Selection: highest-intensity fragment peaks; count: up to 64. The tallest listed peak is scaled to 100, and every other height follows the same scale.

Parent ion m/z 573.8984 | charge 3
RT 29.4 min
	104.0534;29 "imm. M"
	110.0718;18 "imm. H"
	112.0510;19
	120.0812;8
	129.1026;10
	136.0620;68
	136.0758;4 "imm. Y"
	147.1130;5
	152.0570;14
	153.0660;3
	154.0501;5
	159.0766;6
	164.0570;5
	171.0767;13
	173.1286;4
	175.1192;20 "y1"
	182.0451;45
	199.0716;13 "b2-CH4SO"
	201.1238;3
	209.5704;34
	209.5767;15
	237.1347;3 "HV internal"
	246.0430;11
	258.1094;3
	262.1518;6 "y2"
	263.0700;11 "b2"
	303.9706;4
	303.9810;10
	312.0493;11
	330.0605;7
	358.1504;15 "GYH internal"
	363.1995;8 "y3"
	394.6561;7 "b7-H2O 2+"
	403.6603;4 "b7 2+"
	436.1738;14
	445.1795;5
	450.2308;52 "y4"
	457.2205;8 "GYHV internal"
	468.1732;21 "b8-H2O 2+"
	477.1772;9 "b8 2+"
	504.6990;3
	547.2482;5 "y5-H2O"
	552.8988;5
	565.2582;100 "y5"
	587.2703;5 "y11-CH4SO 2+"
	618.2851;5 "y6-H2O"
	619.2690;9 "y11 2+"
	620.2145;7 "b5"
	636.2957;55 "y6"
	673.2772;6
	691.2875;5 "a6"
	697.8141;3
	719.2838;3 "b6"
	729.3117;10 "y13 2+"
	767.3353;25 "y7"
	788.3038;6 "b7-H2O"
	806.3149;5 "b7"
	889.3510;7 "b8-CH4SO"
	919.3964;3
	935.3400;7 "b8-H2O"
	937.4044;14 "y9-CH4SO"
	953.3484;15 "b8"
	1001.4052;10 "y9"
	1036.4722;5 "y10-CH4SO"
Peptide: DM(ox)GYHVSM(ox)MADSTSR
Match confidence: 99%
Lower-ranked matches: n/a
Modified residues: oxidation on M2 and oxidation on M8
Error: +2.0 ppm
Explained intensity: 61%
Taxon: Mus musculus
Residues whose order the peaks leave open: D1-M2, G3-Y4

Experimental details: Source organism: Mus musculus. Protein digestion was performed with trypsin. Peptide fragmentation: HCD.